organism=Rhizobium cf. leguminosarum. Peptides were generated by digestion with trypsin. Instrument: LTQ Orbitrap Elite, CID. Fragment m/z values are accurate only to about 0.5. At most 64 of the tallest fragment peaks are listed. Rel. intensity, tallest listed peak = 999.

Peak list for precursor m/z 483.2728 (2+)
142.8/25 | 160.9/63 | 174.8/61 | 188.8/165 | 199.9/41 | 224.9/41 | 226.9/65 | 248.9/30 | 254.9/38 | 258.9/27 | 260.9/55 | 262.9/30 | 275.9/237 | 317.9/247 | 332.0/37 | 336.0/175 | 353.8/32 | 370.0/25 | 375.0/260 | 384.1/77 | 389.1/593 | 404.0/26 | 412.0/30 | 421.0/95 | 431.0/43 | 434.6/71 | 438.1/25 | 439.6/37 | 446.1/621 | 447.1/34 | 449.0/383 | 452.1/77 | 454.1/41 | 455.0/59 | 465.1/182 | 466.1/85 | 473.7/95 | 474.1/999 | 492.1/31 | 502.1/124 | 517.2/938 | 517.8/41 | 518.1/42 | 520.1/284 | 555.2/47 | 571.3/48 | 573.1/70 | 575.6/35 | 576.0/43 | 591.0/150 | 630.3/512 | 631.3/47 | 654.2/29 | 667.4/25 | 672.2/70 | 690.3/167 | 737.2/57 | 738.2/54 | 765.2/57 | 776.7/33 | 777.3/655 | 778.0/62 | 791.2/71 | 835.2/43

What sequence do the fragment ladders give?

At charge 2+, a precursor m/z of 483.2728 gives a neutral mass of 964.531 Da.

Starting from water plus a proton (19.018), the y series reads from the C-terminus:
y2 275.9: +256.9 = a gap that fits A + W, or C(+57.02) + P, or E + K/Q, or R + T (order open)
y3 375.0: +99.1 = V
y4 446.1: +71.1 = A
y5 517.2: +71.1 = A
y6 630.3: +113.1 = L/I
y7 777.3: +147.0 = F
Going from the last y ion to the whole peptide (MH+): 188.2 = a gap that fits G + M, or S + T (order open)

Here is the b series, read from the N-terminus and starting from a proton (1.007):
b2 188.8: +187.8 = a gap that fits G + M, or S + T (order open)
b3 336.0: +147.2 = F
b4 449.0: +113.0 = L/I
b5 520.1: +71.1 = A
b6 591.0: +70.9 = A
b7 690.3: +99.3 = V
b8 791.2: +100.9 = T
MH+ - H2O - last b ion: 156.3 = R

What the steps support is <gap 187.8>FLAAVTR; they leave the rest open. Mass does not tell L from I, so L stands for either.

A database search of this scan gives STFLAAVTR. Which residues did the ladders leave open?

Gap 187.8 -> ST (188.080)
The peptide's calculated mass is 964.534 Da.

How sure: confident, 99%
Assignments:
160.9,a2
188.8,b2
275.9,y2
317.9,b3-H2O
336.0,b3
375.0,y3
389.1,y7(2+)
421.0,a4
431.0,b4-H2O
446.1,y4
447.1,y4+i
449.0,b4
474.1,p-H2O(2+)
492.1,a5
502.1,b5-H2O
517.2,y5
520.1,b5
573.1,b6-H2O
591.0,b6
630.3,y6
631.3,y6+i
672.2,b7-H2O
690.3,b7
777.3,y7
791.2,b8